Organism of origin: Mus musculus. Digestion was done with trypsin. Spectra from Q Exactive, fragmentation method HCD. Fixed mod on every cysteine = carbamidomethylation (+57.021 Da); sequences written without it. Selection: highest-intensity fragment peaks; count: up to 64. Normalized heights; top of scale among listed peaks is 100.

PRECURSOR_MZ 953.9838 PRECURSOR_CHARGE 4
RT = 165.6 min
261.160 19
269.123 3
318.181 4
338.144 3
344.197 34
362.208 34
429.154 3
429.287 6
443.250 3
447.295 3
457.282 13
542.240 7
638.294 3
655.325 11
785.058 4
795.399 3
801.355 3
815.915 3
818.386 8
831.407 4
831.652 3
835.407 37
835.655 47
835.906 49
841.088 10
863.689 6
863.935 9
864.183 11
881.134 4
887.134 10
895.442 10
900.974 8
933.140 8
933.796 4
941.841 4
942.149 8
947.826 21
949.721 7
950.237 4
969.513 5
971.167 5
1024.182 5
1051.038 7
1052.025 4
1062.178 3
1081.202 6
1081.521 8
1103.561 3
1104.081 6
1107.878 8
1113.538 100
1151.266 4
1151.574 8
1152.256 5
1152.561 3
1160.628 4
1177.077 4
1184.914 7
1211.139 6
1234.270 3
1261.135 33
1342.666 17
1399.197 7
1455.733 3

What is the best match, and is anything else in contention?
{"IFTLPGNCLIYPAHDYHGLTVSTVEEERTLNPR": 0.99}

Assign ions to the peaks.
y_7(2+) at 443.250, y_14(2+) at 815.915, y_16(2+) at 900.974, y_17(2+) at 969.513, y_18(2+) at 1051.038, y_20(2+) at 1177.077, y_20(3+) at 785.058, y_22(2+) at 1261.135, y_22(3+) at 841.088, y_23(2+) at 1342.666, y_23(3+) at 895.442, y_24(2+) at 1399.197, y_24(3+) at 933.140, y_25(2+) at 1455.733, y_26(3+) at 1024.182, y_27(3+) at 1062.178, y_28(3+) at 1081.202, y_29(3+) at 1113.538, y_30(4+) at 863.689, y_31(3+) at 1184.914, b_2 at 261.160, b_3 at 362.208, b_25(3+) at 933.796, y_15-NH3(2+) at 863.935, b_3-H2O at 344.197, b_4-H2O at 457.282, p-NH3(4+) at 949.721, PGN internal at 269.123, PGNC internal at 429.154, PGNCL internal at 542.240, PGNCLI internal at 655.325